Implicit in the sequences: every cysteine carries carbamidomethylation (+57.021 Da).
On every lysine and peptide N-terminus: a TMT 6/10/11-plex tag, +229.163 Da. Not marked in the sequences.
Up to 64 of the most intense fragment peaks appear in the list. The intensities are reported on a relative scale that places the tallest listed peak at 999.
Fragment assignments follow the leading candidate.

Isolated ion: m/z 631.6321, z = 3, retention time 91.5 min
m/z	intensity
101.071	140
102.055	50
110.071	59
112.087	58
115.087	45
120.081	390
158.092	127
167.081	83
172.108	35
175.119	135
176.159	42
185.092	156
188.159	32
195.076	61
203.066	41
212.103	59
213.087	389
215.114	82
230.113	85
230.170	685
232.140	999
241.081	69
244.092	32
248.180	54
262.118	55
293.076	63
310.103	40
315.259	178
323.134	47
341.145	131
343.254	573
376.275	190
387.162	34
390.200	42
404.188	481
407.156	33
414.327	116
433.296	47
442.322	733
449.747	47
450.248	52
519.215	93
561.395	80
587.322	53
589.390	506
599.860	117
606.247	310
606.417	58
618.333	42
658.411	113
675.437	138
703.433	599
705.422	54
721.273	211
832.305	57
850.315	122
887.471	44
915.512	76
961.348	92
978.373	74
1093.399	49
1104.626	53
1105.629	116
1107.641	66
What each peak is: 175.119 -> y1 +R, 232.140 -> y2 +G, 404.188 -> y4 +GD, 519.215 -> y5 +D, 606.247 -> y6 +S, 721.273 -> y7 +D, 850.315 -> y8 +E, 978.373 -> y9 +Q, 1093.399 -> y10 +D, 343.254 -> b1 +L, 442.322 -> b2 +V, 589.390 -> b3 +F, 703.433 -> b4 +N, 915.512 -> b6 +PD, 158.092 -> y1-NH3, 215.114 -> y2-NH3, 387.162 -> y4-NH3, 832.305 -> y8-H2O, 961.348 -> y9-NH3, 315.259 -> a1, 414.327 -> a2, 561.395 -> a3, 675.437 -> a4, 185.092 -> internal PD-CO, 203.066 -> internal DS, 212.103 -> internal NP, 213.087 -> internal PD, 244.092 -> internal DQ, 262.118 -> internal FN, 341.145 -> internal PDQ, 101.071 -> Imm-Q, 102.055 -> Imm-E, 112.087 -> Imm-R-NH3, 120.081 -> Imm-F, 230.170 -> intact tag
ID: LVFNPDQEDSDGDGR (prob. 0.99)
Modified residues: only the fixed ones
Calculated monoisotopic mass: 1891.8751 Da
Explained intensity: 81%
Backbone bonds with an ion: 13 of 14
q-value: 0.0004
Source protein: Thrombospondin-2 (Thbs2, Q03350)
Precursor neutral mass: 1891.874 Da
Residues the ladder does not order: G12-D13

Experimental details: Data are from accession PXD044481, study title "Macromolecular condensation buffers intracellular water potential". organism=Mus musculus. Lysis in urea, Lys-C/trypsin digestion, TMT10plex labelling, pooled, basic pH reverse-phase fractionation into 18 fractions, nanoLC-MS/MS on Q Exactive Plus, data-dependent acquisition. Sample conditions: material: primary lung fibroblasts; tmt channels: control, hypoosmotic, hyperosmotic, low temperature, high temperature (duplicates) mixed in one run. Digestion of the proteins employed trypsin. Fragmentation | HCD.